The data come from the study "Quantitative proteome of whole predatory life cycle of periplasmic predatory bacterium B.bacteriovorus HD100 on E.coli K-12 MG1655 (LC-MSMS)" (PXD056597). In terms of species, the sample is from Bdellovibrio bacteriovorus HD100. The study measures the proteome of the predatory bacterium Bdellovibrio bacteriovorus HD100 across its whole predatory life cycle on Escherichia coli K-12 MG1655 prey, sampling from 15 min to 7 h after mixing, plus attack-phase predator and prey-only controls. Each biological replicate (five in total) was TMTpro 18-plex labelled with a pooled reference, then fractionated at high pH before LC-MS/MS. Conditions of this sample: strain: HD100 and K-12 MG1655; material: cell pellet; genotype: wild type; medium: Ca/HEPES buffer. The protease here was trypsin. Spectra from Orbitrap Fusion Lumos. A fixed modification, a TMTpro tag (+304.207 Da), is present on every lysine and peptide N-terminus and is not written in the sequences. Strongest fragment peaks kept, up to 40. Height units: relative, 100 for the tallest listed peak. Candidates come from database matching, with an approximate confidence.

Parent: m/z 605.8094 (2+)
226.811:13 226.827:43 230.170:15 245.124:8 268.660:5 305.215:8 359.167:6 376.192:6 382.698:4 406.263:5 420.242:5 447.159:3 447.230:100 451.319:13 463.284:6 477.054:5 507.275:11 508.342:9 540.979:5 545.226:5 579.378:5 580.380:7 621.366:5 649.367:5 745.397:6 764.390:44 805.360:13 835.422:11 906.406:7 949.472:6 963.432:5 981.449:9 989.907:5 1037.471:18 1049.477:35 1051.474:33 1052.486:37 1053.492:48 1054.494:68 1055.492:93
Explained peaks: 245.124 (y2-NH3); 305.215 (cleaved tag); 359.167 (y3-NH3); 376.192 (y3); 406.263 (b1); 447.230 (y4); 463.284 (b2); 621.366 (a3); 649.367 (b3); 764.390 (b4); 805.360 (y7); 835.422 (b5); 949.472 (b6)
Peptide matches:
- TGWDANSR	0.99
Modified residues: only the fixed ones | Chemical formula: C45[13C]7H80N14[15N]2O17 | Calculated monoisotopic mass: 1209.6063 Da | Matched intensity: 30% | Observed mass: 1209.604 Da | Residues whose order the peaks leave open: S7-R8